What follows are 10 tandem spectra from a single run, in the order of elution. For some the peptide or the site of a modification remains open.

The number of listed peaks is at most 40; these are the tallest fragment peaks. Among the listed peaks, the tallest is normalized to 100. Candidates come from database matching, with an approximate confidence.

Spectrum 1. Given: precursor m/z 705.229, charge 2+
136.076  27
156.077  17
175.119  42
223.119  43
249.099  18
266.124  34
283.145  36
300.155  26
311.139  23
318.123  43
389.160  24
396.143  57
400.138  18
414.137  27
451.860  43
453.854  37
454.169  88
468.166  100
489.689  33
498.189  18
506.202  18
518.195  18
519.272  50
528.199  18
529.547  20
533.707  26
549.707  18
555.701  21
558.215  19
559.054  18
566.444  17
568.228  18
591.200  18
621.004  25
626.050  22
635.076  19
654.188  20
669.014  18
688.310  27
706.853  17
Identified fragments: no assignments
Possible peptides: none found

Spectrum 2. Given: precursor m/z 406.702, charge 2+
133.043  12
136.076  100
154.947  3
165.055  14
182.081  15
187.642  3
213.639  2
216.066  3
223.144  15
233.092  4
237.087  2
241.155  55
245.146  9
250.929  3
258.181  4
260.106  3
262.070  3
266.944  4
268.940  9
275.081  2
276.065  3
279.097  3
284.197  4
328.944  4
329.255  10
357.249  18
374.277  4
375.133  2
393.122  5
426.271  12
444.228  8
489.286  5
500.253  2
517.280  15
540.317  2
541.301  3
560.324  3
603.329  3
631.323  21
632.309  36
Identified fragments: no assignments
Possible peptides: no peptide assigned

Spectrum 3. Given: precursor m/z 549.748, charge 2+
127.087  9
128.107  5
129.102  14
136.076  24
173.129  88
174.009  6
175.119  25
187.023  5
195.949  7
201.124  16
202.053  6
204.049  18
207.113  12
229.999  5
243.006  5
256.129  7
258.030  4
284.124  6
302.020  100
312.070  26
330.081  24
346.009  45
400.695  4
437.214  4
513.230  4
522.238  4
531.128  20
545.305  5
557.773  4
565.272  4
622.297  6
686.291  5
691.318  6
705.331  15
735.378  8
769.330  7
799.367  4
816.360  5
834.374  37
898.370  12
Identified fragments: [(175.119, "y1 +R"), (437.214, "y3 +FD"), (565.272, "y4 +Q"), (769.330, "y6 +GM(ox)"), (898.370, "y7 +E"), (201.124, "b2 +TV"), (705.331, "y6-CH4SO"), (834.374, "y7-CH4SO"), (173.129, "a2")]
Possible peptides:
1) TVEGM(ox)QFDR - 80%
2) something unlisted - 20%

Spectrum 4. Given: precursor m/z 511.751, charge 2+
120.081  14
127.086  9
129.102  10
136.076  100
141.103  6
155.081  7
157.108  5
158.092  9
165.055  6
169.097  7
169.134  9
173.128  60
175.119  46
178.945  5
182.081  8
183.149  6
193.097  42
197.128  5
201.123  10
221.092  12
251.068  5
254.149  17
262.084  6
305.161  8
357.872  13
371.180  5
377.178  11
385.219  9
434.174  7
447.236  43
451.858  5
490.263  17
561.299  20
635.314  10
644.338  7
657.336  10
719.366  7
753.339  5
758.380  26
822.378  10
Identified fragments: [(175.119, "y1 +R"), (377.178, "y3 +SD"), (490.263, "y4 +L"), (561.299, "y5 +A"), (822.378, "y7 +NM(ox)"), (201.123, "b2 +SI"), (157.108, "y1-H2O"), (158.092, "y1-NH3"), (644.338, "y6-CH4SO"), (758.380, "y7-CH4SO"), (173.128, "a2")]
Possible peptides:
1) SINM(ox)ALSDR - 85%
2) something unlisted - 15%
Cleavages seen: 5 of 8 | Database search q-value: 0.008 | Protein: Kynurenine 3-monooxygenase (kmo, A0A918UL50) | Organism: Echinicola pacifica | Residues the ladder does not order: S1-I2, N3-M4, S7-D8

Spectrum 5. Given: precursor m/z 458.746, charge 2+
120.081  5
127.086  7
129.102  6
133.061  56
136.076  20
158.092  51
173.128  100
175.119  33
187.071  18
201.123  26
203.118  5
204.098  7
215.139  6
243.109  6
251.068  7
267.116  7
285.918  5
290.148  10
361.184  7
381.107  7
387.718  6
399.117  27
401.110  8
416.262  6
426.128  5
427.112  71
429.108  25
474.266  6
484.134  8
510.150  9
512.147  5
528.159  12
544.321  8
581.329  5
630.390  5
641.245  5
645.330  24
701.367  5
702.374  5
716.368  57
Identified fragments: [(175.119, "y1 +R"), (290.148, "y2 +D"), (361.184, "y3 +A"), (474.266, "y4 +L"), (645.330, "y6 +GN"), (716.368, "y7 +A"), (201.123, "b2 +SL"), (158.092, "y1-NH3"), (173.128, "a2"), (187.071, "internal-AD"), (243.109, "internal-AGN")]
Possible peptides:
1) SLAGNLADR - 95%
Cleavages seen: 6 of 8 | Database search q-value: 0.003 | Protein: NAD(P)-dependent dehydrogenase, short-chain alcohol dehydrogenase family (GCM10007049_16920, A0A918PWE4) | Organism: Echinicola pacifica | Residues the ladder does not order: S1-L2, G4-N5

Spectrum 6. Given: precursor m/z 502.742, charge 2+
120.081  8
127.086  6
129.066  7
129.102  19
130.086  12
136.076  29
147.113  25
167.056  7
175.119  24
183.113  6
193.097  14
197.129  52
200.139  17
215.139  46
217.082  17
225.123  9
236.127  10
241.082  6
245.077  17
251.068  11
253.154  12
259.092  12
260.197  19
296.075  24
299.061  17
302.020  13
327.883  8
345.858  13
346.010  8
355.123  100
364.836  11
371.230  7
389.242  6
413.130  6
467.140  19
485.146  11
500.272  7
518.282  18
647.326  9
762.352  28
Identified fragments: [(147.113, "y1 +K"), (260.197, "y2 +L"), (389.242, "y3 +E"), (518.282, "y4 +E"), (647.326, "y5 +E"), (245.077, "b2 +DE"), (129.102, "y1-H2O"), (130.086, "y1-NH3"), (371.230, "y3-H2O"), (500.272, "y4-H2O"), (217.082, "a2")]
Possible peptides:
1) DELEEELK - 98%
Cleavages seen: 6 of 7 | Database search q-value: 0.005 | Protein: Peptide chain release factor 1 (prfA, A3HVD7) | Organism: Algoriphagus machipongonensis | Residues the ladder does not order: D1-E2

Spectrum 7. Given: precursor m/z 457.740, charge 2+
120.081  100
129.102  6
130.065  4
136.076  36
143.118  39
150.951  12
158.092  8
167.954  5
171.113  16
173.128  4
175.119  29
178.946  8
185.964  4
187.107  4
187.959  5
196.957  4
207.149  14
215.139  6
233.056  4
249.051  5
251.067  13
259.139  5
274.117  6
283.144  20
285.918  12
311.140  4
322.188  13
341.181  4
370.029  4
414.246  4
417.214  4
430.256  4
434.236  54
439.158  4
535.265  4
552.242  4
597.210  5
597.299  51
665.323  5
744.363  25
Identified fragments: [(175.119, "y1 +R"), (434.236, "y4 +GTT"), (597.299, "y5 +Y"), (744.363, "y6 +F"), (171.113, "b2 +GL"), (158.092, "y1-NH3"), (259.139, "y2-NH3"), (143.118, "a2"), (283.144, "internal-FY-CO"), (311.140, "internal-FY"), (120.081, "imm F"), (136.076, "imm Y")]
Possible peptides:
1) GLFYGTTR - 80%
2) something unlisted - 20%

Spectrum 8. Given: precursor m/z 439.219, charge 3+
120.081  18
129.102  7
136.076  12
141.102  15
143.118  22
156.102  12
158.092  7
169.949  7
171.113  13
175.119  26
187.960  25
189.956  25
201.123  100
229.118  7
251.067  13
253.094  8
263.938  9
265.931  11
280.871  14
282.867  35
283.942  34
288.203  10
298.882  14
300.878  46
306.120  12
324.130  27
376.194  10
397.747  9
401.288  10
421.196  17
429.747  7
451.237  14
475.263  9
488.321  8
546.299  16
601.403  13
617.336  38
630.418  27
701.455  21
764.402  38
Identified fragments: [(175.119, "y1 +R"), (376.194, "y3 +NS"), (475.263, "y4 +V"), (546.299, "y5 +A"), (617.336, "y6 +A"), (764.402, "y7 +F"), (451.237, "y8²⁺ +H"), (229.118, "b2 +DI"), (421.196, "b8²⁺"), (158.092, "y1-NH3"), (201.123, "a2"), (324.130, "internal-ADH"), (120.081, "imm F")]
Possible peptides:
1) DIADHFAAVNSR - 99%
Cleavages seen: 8 of 11 | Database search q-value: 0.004 | Protein: RNA-directed DNA polymerase (GCM10007049_31290, A0A918Q6C6) | Organism: Echinicola pacifica | Residues the ladder does not order: D1-I2, A3-D4, N10-S11

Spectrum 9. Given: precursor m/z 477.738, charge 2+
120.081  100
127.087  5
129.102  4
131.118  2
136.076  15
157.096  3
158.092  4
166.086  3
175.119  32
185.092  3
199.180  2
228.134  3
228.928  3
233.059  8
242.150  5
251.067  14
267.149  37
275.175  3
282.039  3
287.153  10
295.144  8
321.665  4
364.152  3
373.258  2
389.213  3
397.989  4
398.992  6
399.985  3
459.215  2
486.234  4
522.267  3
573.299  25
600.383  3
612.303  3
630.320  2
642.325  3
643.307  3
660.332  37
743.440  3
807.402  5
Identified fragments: [(175.119, "y1 +R"), (389.213, "y3 +VD"), (573.299, "y5 +PS"), (287.153, "y5²⁺"), (660.332, "y6 +S"), (807.402, "y7 +F"), (295.144, "b2 +FF"), (158.092, "y1-NH3"), (459.215, "y4-NH3"), (642.325, "y6-H2O"), (643.307, "y6-NH3"), (321.665, "y6-H2O²⁺"), (267.149, "a2"), (157.096, "internal-SP-CO"), (185.092, "internal-SP"), (120.081, "imm F")]
Possible peptides:
1) FFSPSVDR - 85%
2) something unlisted - 15%
Cleavages seen: 5 of 7 | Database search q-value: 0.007 | Protein: Serine/Threonine protein kinase (PTSG_06324, F2UCK8) | Organism: Salpingoeca rosetta | Residues the ladder does not order: P4-S5, V6-D7

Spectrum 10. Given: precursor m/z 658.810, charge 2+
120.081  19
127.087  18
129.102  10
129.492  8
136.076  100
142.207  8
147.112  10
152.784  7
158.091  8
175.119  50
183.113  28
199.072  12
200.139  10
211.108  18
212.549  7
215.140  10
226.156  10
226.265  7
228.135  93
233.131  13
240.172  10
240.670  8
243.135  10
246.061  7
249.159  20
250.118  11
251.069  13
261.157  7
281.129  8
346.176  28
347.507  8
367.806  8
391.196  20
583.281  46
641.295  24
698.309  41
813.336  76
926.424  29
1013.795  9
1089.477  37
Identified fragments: [(175.119, "y1 +R"), (583.281, "y5"), (698.309, "y6 +D"), (813.336, "y7 +D"), (926.424, "y8 +L"), (1089.477, "y9 +Y"), (228.135, "b2 +LN"), (391.196, "b3 +Y"), (158.091, "y1-NH3"), (211.108, "b2-NH3"), (200.139, "a2"), (136.076, "imm Y")]
Possible peptides:
1) LNYLDDYSSAR - 98%
Cleavages seen: 6 of 10 | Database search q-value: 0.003 | Protein: Cell surface polysaccharide biosynthesis protein (porR, A0A918UWF4) | Organism: Echinicola pacifica | Residues the ladder does not order: L1-N2, Y7-A10

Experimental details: The peptides result from digestion with trypsin.